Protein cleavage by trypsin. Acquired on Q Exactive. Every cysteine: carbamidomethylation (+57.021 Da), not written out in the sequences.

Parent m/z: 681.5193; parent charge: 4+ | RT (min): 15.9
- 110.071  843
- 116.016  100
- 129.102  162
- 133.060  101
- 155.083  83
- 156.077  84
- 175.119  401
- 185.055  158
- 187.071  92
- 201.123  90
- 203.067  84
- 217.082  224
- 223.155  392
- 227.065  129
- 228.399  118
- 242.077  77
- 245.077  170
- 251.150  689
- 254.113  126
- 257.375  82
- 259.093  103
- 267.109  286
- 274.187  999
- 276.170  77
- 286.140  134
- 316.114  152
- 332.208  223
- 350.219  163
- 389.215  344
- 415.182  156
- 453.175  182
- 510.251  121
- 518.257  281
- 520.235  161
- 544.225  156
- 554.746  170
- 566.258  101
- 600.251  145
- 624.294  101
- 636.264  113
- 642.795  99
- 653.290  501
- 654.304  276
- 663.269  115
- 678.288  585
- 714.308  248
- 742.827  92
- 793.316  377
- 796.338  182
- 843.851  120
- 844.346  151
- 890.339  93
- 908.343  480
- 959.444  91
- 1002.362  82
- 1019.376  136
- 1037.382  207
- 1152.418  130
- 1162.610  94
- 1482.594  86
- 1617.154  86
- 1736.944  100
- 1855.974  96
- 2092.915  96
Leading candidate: HLVCNGDKDCLDGSDEDDCEDVR [very strong]
Modified residues: only the fixed ones | Calculated mass: 2722.0541 Da | Measured neutral mass: 2722.048 Da | Residues the ladder does not order: H1-L2, G6-D7, K8-D9, L11-D12, G13-S14
Fragment assignments: 175.119 y1, 274.187 y2, 389.215 y3, 518.257 y4, 678.288 y5, 793.316 y6, 908.343 y7, 1037.382 y8, 1152.418 y9, 251.150 b2, 350.219 b3, 510.251 b4, 624.294 b5, 796.338 b7, 520.235 b9^2+, 600.251 b10^2+, 714.308 b12^2+, 843.851 b15^2+, 890.339 y7-H2O, 1019.376 y8-H2O, 332.208 b3-H2O, 223.155 a2, 185.055 internal-SD-H2O, 203.067 internal-SD, 217.082 internal-DE-CO, 227.065 internal-DE-H2O, 245.077 internal-DE, 286.140 internal-LDG, 110.071 Imm-H, 844.346 b15^2+ 13C